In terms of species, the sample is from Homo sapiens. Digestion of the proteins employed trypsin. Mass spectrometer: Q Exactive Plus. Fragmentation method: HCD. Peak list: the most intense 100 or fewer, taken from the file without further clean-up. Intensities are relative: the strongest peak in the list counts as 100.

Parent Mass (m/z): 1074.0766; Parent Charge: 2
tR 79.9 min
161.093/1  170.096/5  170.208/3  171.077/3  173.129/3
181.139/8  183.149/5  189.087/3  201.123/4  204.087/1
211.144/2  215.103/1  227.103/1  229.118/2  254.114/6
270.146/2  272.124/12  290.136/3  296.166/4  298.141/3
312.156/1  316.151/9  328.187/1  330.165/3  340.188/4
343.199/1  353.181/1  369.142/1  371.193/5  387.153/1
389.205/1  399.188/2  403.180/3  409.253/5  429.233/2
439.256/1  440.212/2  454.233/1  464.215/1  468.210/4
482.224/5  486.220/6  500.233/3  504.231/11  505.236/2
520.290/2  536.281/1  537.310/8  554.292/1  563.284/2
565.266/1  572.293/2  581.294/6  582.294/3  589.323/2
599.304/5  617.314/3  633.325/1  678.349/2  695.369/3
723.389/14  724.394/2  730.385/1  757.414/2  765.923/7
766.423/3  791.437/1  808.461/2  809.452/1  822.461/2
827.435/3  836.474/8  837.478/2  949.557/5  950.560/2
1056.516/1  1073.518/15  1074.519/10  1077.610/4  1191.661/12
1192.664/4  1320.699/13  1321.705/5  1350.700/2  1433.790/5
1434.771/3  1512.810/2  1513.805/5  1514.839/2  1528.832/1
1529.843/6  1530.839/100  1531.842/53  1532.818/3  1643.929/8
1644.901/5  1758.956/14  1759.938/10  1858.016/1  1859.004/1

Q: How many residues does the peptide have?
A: Its length is 18 residues.

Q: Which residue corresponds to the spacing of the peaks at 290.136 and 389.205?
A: A residue mass of 99.068, that of valine (V), matches the observed gap of 99.069.

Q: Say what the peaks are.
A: 161.093 [a2]; 171.077 [b2-H2O]; 173.129 [internal TV-CO]; 181.139 [y1]; 183.149 [internal LP-CO]; 189.087 [b2]; 201.123 [internal TV]; 211.144 [internal LP]; 215.103 [internal VD]; 229.118 [internal DL]; 272.124 [b3-H2O]; 290.136 [b3]; 296.166 [y2]; 298.141 [internal TVD-H2O]; 316.151 [internal TVD]; 328.187 [internal VDL]; 340.188 [internal PIE]; 371.193 [b4-H2O]; 389.205 [b4]; 403.180 [internal STVD]; 409.253 [y3]; 429.233 [internal TVDL]; 439.256 [internal DLPI]; 454.233 [internal PIEN]; 486.220 [b5-H2O]; 504.231 [b5]; 505.236 [b5 isotope]; 537.310 [y4]; 589.323 [a6]; 599.304 [b6-H2O]; 617.314 [b6]; 695.369 [internal PIENQL]; 723.389 [y5]; 724.394 [y5 isotope]; 757.414 [y12-NH3 2+]; 765.923 [y12 2+]; 766.423 [y12 2+ isotope]; 822.461 [y13 2+]; 836.474 [y6]; 837.478 [y6 isotope]; 949.557 [y7]; 950.560 [y7 isotope]; 1077.610 [y8]; 1191.661 [y9]; 1192.664 [y9 isotope]; 1320.699 [y10]; 1321.705 [y10 isotope]; 1433.790 [y11]; 1513.805 [y12-NH3]; 1530.839 [y12]; 1531.842 [y12 isotope]; 1643.929 [y13]; 1758.956 [y14]; 1858.016 [y15]; 1859.004 [y15 isotope]

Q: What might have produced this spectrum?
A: TSTVDLPIENQLLWQIDR(+6), 0.99

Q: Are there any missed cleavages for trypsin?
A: No missed sites.